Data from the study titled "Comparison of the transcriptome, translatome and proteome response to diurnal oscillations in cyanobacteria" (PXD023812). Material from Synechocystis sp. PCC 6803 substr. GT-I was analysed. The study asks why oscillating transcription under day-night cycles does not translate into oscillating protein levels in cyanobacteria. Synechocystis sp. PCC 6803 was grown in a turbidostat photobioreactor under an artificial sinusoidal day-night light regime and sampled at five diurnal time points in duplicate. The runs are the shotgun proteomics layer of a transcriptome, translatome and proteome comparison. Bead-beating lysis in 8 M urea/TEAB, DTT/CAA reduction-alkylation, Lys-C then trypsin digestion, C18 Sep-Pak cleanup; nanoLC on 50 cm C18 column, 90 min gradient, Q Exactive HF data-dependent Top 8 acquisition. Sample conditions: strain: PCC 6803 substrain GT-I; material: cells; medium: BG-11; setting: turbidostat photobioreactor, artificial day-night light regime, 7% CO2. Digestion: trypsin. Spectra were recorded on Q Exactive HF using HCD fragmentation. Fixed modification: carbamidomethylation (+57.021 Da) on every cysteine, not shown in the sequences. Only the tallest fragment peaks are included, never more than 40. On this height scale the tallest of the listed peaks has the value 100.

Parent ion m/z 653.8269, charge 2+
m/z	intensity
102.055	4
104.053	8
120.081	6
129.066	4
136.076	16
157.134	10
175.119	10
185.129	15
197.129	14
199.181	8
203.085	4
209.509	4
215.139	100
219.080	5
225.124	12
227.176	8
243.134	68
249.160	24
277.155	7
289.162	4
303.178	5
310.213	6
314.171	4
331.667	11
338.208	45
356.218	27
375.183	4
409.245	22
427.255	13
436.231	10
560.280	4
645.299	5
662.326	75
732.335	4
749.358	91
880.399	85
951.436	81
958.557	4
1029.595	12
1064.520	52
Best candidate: EILAMSPEFNR
Reliability: firm
PTMs: none | Chemical formula: C57H91N15O18S | Calculated mass: 1305.6387 Da | Precursor mass error: +0.4 ppm | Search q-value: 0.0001 | Source protein: Demethylphylloquinone reductase NdbB (ndbB, P73735) | Location: 195-205
Peak labels:
m/z 175.119: y1
m/z 289.162: y2
m/z 436.231: y3
m/z 662.326: y5
m/z 331.667: y5²⁺
m/z 749.358: y6
m/z 375.183: y6²⁺
m/z 880.399: y7
m/z 951.436: y8
m/z 1064.520: y9
m/z 243.134: b2
m/z 356.218: b3
m/z 427.255: b4
m/z 645.299: y5-NH3
m/z 732.335: y6-NH3
m/z 225.124: b2-H2O
m/z 338.208: b3-H2O
m/z 409.245: b4-H2O
m/z 102.055: a1
m/z 215.139: a2
m/z 157.134: int(LA-CO)
m/z 185.129: int(LA)
m/z 199.181: int(IL-CO)
m/z 203.085: int(AM)
m/z 219.080: int(MS)
m/z 227.176: int(IL)
m/z 104.053: immonium M
m/z 120.081: immonium F